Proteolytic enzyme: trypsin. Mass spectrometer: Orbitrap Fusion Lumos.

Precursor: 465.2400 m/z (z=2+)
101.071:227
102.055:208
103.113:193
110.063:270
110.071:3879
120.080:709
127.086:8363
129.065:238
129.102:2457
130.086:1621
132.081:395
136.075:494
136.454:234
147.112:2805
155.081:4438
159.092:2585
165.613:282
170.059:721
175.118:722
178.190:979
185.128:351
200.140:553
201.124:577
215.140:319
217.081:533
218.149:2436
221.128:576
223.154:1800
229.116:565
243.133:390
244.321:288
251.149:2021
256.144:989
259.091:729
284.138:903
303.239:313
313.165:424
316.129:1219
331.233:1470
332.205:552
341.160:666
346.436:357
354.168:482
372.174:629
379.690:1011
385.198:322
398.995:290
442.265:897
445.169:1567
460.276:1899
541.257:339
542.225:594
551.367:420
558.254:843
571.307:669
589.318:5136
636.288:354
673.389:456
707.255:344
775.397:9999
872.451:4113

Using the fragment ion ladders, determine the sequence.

The precursor m/z of 465.2400 at charge 2+ translates to a neutral mass of 928.465 Da.

Beginning at water plus a proton (19.018), read the y ions from the C-terminus:
y1 147.112: +128.094 = K
y2 218.149: +71.037 = A
y3 331.233: +113.084 = L/I
y4 460.276: +129.043 = E
y5 589.318: +129.042 = E
y6 775.397: +186.079 = W
y7 872.451: +97.054 = P
Delta (MH+ - last y): 57.02 = G

The b ladder begins at 1.007 (a proton) and is read from the N-terminus:
b2 155.081: +154.074 = a gap that fits G + P (order open)
b3 341.160: +186.079 = W

Peptide matched to the spectrum: GPWEELAK, computed mass 928.465 Da. The masses do not tell L from I, so that choice is not read from the ladders.

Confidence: very strong
Fragment annotation:
| m/z | ion |
|---|---|
| 147.112 | y_1+ |
| 218.149 | y_2+ |
| 331.233 | y_3+ |
| 460.276 | y_4+ |
| 589.318 | y_5+ |
| 775.397 | y_6+ |
| 872.451 | y_7+ |
| 155.081 | b_2+ |
| 341.160 | b_3+ |
| 129.102 | y_1-H2O+ |
| 130.086 | y_1-NH3+ |
| 200.140 | y_2-H2O+ |
| 201.124 | y_2-NH3+ |
| 442.265 | y_4-H2O+ |
| 571.307 | y_5-H2O+ |
| 379.690 | y_6-NH3++ |
| 127.086 | a_2+ |
| 313.165 | a_3+ |
| 185.128 | int(LA) |
| 215.140 | int(EL-CO) |
| 243.133 | int(EL) |
| 256.144 | int(PW-CO) |
| 259.091 | int(EE) |
| 284.138 | int(PW) |
| 316.129 | int(WE) |
| 372.174 | int(EEL) |
| 445.169 | int(WEE) |
| 542.225 | int(PWEE) |
| 558.254 | int(WEEL) |
| 102.055 | Imm-E |
| 159.092 | Imm-W |